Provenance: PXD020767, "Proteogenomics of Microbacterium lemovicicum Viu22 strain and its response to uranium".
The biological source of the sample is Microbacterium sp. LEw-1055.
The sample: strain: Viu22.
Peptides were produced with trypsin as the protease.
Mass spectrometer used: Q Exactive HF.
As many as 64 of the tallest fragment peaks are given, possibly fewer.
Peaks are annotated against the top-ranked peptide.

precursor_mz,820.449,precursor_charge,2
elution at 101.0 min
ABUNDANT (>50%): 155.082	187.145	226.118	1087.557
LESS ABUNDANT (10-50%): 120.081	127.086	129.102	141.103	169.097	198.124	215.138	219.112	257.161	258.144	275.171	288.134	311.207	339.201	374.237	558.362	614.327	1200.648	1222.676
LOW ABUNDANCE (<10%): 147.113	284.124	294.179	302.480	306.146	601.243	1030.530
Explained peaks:
- 147.113: y_1+
- 275.171: y_2+
- 374.237: y_3+
- 558.362: y_5+
- 1030.530: y_9+
- 1087.557: y_10+
- 1200.648: y_11+
- 215.138: b_2+
- 129.102: y_1-H2O+
- 257.161: y_2-H2O+
- 258.144: y_2-NH3+
- 187.145: a_2+
- 226.118: int. GPA
- 339.201: int. IGPA
Candidate sequences: {"TIGPALGDELDALVQK": "99%"}
Molecular formula: C72H122N18O25
Theoretical neutral mass: 1638.8829 Da
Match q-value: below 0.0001